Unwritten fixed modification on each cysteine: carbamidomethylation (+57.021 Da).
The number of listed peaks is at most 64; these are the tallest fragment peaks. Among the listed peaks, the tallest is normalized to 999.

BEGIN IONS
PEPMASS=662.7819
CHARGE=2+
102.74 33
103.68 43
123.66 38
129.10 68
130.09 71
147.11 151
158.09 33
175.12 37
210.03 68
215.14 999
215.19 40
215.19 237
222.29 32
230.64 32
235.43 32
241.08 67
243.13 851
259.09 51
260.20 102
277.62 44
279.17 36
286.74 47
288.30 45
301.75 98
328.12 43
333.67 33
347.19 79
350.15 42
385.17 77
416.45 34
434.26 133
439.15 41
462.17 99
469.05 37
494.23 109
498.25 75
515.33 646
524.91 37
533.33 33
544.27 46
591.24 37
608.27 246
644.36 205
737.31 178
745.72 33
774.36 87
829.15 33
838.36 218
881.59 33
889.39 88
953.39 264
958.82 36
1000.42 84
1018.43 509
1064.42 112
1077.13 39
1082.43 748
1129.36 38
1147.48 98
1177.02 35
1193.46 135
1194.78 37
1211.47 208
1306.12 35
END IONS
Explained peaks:
129.10,y1-H2O+
130.09,y1-NH3+
147.11,y1+
215.14,a2+
241.08,EE-H2O internal
243.13,b2+
259.09,EE internal
347.19,y3+
462.17,ENM[+15.9949]A internal
494.23,y4+
544.27,y5-CH4SO+
591.24,y5-NH3+
608.27,y5+
737.31,y6+
774.36,y7-CH4SO+
838.36,y7+
889.39,y8-CH4SO+
953.39,y8+
1018.43,y9-CH4SO+
1064.42,y9-H2O+
1082.43,y9+
1147.48,y10-CH4SO+
1193.46,y10-H2O+
1211.47,y10+
Candidate: IEEDTENM[+15.9949]AEK
ID confidence: 99%
Modifications: oxidation on M8
Elemental formula: C52H85N13O25S
Error: -0.6 ppm
Matched intensity: 66%
Bonds covered: 9 of 10
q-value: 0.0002

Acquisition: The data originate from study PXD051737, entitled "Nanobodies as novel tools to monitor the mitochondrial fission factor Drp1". Biological source: Homo sapiens. Conditions of this sample: strain: U2OS; material: cell lysate pull-down (bound fraction); extract: nanotrap immunoprecipitation. Cleaved with trypsin. MS/MS acquired on Q Exactive HF. Fragments with a clear isotope pattern were recalculated as singly charged ions.